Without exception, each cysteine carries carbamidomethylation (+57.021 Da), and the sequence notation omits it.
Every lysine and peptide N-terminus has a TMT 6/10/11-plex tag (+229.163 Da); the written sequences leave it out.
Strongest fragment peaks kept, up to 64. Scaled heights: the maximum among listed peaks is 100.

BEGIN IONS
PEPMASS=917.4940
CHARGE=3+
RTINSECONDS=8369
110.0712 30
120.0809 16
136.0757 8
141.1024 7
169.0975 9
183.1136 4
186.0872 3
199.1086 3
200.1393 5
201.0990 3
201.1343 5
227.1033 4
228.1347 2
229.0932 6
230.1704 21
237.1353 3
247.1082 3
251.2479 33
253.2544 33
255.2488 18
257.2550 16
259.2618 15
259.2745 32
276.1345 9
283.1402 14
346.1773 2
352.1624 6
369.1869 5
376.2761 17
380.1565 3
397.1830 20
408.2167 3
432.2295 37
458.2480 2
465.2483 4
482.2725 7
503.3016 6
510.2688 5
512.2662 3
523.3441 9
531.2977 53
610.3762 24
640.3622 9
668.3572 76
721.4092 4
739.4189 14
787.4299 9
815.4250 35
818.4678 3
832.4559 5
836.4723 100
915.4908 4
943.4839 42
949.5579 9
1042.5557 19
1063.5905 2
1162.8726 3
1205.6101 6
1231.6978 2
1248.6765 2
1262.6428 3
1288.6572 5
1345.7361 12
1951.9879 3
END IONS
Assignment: SDVHFQVYTVPANNLPESFK (99%)
PTMs: only the fixed ones; Molecular formula: C121[13C]8H194N28[15N]2O36; Calculated mass: 2749.4481 Da; Share of listed intensity explained: 77%; Bonds covered: 16 of 19; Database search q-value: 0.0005; Neutral mass: 2749.460 Da; Order taken from the database: S1-D2, T9-V10, A12-N13
Peak assignments: 836.4723 (y5); 668.3572 (b4); 531.2977 (b3); 943.4839 (b6); 432.2295 (b2); 815.4250 (b5); 110.0712 (immonium H); 610.3762 (y3); 230.1704 (intact tag); 397.1830 (int PANN); 1042.5557 (b7); 376.2761 (y1); 120.0809 (immonium F); 283.1402 (int PAN); 739.4189 (y4); 1345.7361 (y10); 169.0975 (int PA); 640.3622 (a4); 523.3441 (y2); 276.1345 (int FQ); 949.5579 (y6); 787.4299 (a5); 136.0757 (immonium Y); 141.1024 (int PA-CO); 229.0932 (int NN); 1205.6101 (b8); 352.1624 (int DVH); 503.3016 (a3); 510.2688 (int PANNL); 200.1393 (int QV-CO); 1288.6572 (b9-H2O); 227.1033 (int PE); 915.4908 (a6); 721.4092 (y4-H2O); 201.0990 (int NN-CO); 408.2167 (b5^2); 237.1353 (int VH); 818.4678 (y5-H2O); 199.1086 (int PE-CO); 186.0872 (int AN); 228.1347 (int QV); 1248.6765 (y9); 1063.5905 (y7)

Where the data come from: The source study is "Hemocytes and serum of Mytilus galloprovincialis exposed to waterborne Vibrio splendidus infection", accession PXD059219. Organism: Mytilus galloprovincialis. Sample details: run type: fraction series; material: hemocytes; tmt mix: 5 control and 5 Vibrio splendidus infected pools; fraction: high pH fraction 6. The protease used was trypsin. Spectra were acquired on LTQ Orbitrap Elite.